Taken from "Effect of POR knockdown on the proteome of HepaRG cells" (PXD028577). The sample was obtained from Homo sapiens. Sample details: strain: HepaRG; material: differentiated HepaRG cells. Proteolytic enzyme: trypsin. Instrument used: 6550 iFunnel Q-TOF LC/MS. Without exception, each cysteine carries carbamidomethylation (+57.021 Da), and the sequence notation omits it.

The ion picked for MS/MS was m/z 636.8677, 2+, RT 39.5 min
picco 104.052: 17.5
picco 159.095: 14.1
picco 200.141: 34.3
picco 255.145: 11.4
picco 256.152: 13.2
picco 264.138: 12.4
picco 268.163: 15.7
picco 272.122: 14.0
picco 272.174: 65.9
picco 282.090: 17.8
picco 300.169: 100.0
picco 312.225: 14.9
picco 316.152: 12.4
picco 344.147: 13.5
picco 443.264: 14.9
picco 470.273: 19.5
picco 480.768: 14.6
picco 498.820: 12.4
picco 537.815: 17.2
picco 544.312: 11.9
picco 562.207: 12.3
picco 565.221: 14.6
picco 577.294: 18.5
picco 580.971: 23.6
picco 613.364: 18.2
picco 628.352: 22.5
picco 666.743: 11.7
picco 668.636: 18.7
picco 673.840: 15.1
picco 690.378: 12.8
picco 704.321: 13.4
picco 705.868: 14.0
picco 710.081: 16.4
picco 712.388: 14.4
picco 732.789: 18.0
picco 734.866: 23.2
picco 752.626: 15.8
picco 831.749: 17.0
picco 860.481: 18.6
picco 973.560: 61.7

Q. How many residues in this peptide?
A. Residues: 11.

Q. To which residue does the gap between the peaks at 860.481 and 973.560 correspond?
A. Subtraction gives 113.079, which matches the residue mass of leucine or isoleucine (L/I) (113.084).

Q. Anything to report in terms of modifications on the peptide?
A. No, none.

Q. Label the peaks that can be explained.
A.
y5+ 577.294
y6+ 690.378
y8+ 860.481
y9+ 973.560
b2+ 300.169
b4+ 470.273
a2+ 272.174
parent-NH3++ 628.352
imm(W) 159.095

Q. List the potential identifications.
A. WLLGLLNSQTK
Assignment confidence: 0.99

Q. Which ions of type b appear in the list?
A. b2 and b4.

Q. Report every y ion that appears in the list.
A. y5, y6, y8 and y9.

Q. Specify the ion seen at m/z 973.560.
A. The peak at m/z 973.560 comes from y9+, that is, the last 9 residues (LGLLNSQTK), charge 1+.

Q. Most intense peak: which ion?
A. m/z 300.169: b2+, the first 2 residues (WL), charge 1+.